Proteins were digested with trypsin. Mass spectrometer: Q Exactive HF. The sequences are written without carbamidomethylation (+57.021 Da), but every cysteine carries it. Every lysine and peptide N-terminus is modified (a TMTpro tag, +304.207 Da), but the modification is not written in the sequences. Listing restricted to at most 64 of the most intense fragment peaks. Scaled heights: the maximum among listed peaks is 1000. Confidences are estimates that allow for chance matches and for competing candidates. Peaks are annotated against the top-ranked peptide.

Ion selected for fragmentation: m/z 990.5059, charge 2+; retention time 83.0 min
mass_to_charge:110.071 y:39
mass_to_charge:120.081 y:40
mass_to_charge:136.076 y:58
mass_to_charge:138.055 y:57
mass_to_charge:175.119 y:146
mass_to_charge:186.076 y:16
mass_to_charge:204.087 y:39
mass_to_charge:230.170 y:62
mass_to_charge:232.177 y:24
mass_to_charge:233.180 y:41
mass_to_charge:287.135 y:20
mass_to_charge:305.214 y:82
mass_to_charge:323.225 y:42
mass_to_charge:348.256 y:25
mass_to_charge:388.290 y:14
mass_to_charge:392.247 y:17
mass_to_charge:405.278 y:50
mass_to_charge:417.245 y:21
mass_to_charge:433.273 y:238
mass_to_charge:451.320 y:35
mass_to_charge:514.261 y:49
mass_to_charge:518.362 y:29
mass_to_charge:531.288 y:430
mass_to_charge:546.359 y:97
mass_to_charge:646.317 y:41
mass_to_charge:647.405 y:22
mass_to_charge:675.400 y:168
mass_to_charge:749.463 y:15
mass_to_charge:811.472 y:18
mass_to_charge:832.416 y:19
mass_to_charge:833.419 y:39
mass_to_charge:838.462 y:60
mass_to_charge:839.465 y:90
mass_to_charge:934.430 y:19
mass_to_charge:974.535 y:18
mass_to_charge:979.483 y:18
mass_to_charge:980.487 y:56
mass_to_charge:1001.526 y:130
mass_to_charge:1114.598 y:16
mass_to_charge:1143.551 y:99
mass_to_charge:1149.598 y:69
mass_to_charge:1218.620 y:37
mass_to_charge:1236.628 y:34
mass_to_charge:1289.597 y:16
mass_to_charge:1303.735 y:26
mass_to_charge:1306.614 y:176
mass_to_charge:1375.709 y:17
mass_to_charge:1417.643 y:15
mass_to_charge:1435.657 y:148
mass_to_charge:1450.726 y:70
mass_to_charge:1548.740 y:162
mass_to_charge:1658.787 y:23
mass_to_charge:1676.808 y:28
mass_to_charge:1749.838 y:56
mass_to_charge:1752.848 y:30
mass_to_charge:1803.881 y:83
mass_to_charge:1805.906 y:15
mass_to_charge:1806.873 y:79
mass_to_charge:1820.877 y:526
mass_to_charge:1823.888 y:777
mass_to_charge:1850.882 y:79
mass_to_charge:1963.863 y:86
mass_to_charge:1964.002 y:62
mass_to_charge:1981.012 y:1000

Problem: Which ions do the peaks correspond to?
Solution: y1 +R = 175.119, y3 +LE = 417.245, y4 +N = 531.288, y5 +D = 646.317, y7 +SV = 832.416, y8 +F = 979.483, b1 +Q = 433.273, b2 +I = 546.359, b3 +E = 675.400, b4 +Y = 838.462, b5 +Y = 1001.526, b12 = 1805.906, y2-NH3 = 287.135, y4-NH3 = 514.261, a1 = 405.278, a2 = 518.362, a3 = 647.405, F immonium = 120.081, Y immonium = 136.076, whole tag = 305.214

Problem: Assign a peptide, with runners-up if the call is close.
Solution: QIEYYFSVDNLER
How sure: near certain, 99%
Could also be: none in contention

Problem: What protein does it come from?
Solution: La ribonucleoprotein 1, translational regulator (Larp1, A0A8I6GJC3), residues 517 to 529; the same sequence is also encoded elsewhere (other genes: 1).

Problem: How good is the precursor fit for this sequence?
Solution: Theoretical m/z 990.5053; mass error +0.6 ppm.

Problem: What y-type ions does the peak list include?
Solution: y1, y3, y4, y5, y7 and y8.